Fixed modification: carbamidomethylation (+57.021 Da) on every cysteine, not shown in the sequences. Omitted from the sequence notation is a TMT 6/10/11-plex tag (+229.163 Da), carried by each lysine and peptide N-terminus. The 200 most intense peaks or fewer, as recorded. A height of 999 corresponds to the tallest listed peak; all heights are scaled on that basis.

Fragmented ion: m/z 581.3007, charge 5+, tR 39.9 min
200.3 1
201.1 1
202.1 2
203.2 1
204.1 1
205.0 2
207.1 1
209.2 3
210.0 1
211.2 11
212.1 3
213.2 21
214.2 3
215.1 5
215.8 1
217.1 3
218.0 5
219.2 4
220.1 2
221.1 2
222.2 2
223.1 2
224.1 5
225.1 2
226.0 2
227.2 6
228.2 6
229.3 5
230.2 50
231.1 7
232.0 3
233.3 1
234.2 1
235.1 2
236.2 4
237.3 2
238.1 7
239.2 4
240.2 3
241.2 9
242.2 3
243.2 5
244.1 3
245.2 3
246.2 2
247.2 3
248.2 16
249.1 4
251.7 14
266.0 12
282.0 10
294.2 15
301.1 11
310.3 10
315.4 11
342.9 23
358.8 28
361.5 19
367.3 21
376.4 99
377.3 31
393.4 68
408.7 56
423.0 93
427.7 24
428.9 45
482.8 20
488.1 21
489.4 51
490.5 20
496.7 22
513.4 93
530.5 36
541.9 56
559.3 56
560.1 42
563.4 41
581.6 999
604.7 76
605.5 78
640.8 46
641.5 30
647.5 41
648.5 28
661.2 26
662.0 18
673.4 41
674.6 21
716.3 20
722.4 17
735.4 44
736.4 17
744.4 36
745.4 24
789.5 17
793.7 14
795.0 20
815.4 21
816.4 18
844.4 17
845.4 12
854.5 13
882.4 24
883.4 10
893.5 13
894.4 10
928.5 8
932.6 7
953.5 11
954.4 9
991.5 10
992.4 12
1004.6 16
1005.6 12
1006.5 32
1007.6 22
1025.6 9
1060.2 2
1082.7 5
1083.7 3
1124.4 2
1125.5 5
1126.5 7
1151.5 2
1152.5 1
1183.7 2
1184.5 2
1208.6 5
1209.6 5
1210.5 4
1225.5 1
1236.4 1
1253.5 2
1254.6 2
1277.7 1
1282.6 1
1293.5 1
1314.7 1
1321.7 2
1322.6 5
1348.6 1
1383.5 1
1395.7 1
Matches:
- YHGEQFCGLLTSPTGPLAACHK: 99%
Chemical formula: C123[13C]8H202N32[15N]2O36S2 | Matched intensity: 28% | Bond coverage: 17 of 21 | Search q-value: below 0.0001 | Measured neutral mass: 2901.467 Da | Order not fixed by the main ion series: C7-G8, L9-S12
Fragment matches: 376.4 y1, 513.4 y2, 673.4 y3, 744.4 y4, 815.4 y5, 928.5 y6, 1025.6 y7, 1082.7 y8, 541.9 y8^2, 1183.7 y9, 640.8 y10^2, 393.4 b1, 530.5 b2, 266.0 b2^2, 294.2 b3^2, 716.3 b4, 358.8 b4^2, 844.4 b5, 423.0 b5^2, 991.5 b6, 1208.6 b8, 604.7 b8^2, 559.3 a3, 377.3 y1 isotope, 845.4 b5 isotope, 1083.7 y8 isotope, 1209.6 b8 isotope

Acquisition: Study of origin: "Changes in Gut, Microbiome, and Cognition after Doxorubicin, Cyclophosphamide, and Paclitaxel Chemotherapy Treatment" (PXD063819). Organism of origin: Mus musculus. Cleavage enzyme: trypsin. Analysis was carried out on Orbitrap Eclipse. Expect fragment mass errors of up to 0.5 m/z.